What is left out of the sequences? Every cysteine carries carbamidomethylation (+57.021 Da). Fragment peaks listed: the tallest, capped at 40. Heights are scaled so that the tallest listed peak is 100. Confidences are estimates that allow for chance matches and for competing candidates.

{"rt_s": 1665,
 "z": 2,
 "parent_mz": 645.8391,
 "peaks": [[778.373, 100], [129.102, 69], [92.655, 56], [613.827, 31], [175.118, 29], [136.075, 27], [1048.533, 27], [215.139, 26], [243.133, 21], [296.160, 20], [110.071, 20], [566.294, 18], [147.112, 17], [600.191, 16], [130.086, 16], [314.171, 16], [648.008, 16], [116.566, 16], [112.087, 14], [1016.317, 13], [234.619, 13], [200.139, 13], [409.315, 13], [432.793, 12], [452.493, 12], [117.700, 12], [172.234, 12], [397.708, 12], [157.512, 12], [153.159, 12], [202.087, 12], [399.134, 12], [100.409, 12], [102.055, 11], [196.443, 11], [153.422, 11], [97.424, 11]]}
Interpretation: ELAAKPDVYER
Match probability: 0.98
Lower-ranked matches: none found
Formula: C57H91N15O19
Calculated monoisotopic mass: 1289.6616 Da
Intensity explained: 40%
Bonds covered: 5 of 10
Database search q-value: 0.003
From protein: DNA replication licensing factor MCM4 (MCM4, A0A671UPR7)
Peaks accounted for:
y1	175.118
y4	566.294
y6	778.373
y9	1048.533
b2	243.133
b3	314.171
b3-18	296.160
a1	102.055
a2	215.139
immonium R-17	112.087
immonium Y	136.075

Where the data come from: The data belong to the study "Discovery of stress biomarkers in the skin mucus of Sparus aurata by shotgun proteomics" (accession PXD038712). Derived from Sparus aurata. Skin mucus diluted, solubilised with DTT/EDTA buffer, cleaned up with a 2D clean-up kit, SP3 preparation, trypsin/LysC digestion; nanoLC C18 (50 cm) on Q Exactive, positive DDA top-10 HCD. Sample details: material: skin mucus; treatment: hypoxia. Proteins were digested with trypsin. Mass spectrometer: Q Exactive.